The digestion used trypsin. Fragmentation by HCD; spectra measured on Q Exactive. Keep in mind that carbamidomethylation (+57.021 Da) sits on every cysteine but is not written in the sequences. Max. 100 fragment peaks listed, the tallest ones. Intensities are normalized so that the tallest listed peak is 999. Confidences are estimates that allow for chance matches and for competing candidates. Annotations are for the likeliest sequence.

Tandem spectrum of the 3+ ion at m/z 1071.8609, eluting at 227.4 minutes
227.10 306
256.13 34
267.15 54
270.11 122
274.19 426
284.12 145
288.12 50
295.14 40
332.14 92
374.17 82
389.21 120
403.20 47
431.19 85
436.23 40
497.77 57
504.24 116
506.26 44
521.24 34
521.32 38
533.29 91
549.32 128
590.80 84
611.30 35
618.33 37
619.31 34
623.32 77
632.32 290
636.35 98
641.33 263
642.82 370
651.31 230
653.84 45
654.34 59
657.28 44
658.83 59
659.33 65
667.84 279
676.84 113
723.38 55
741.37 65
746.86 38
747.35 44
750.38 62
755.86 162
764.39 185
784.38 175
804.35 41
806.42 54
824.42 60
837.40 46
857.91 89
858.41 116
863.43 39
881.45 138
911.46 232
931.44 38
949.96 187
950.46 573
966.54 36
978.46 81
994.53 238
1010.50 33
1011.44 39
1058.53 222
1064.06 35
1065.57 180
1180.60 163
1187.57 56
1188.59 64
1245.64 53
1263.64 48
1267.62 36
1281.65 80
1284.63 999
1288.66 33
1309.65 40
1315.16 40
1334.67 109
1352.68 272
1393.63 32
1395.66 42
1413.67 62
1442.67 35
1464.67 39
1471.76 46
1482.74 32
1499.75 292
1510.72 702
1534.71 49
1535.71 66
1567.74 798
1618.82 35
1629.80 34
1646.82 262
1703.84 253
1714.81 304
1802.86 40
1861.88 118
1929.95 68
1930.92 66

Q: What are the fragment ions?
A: y2 at 274.19; y3 at 389.21; y4 at 504.24; y5 at 651.31; y6 at 764.39; y7 at 911.46; y8 at 1058.53; y9 at 1187.57; y10 at 1284.63; y10++ at 642.82; y11 at 1413.67; y12 at 1510.72; y12++ at 755.86; y13 at 1567.74; y13++ at 784.38; y14 at 1714.81; y14++ at 857.91; y15 at 1861.88; y15++ at 931.44; b4 at 436.23; b5 at 549.32; b6 at 636.35; b7 at 723.38; b8 at 824.42; b9 at 881.45; b10 at 994.53; b10++ at 497.77; b11 at 1065.57; b11++ at 533.29; b12 at 1180.60; b12++ at 590.80; b13 at 1281.65; b13++ at 641.33; b14 at 1352.68; b14++ at 676.84; b15 at 1499.75; b15++ at 750.38; b16 at 1646.82; b17 at 1703.84; b19 at 1929.95; y11-H2O at 1395.66; y12-H2O++ at 746.86; b6-H2O at 618.33; b8-H2O at 806.42; b9-H2O at 863.43; b13-H2O at 1263.64; b13-H2O++ at 632.32; b14-H2O at 1334.67; b14-H2O++ at 667.84; b15-H2O++ at 741.37; b16-NH3 at 1629.80; a5 at 521.32; a10 at 966.54; a15 at 1471.76; a16 at 1618.82; internal-PE at 227.10; internal-FF-CO at 267.15; internal-ADT-H2O at 270.11; internal-GPE at 284.12; internal-ADT at 288.12; internal-FF at 295.14; internal-PEF at 374.17; internal-FGPE at 431.19; internal-PEFF at 521.24; y14++ isotope at 858.41

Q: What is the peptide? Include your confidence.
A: ALNHLSSTGLADTAFFGPEPEFFLFDDVR
Conf.: 0.99

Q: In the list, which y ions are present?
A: y2, y3, y4, y5, y6, y7, y8, y9, y10, y11, y12, y13, y14 and y15.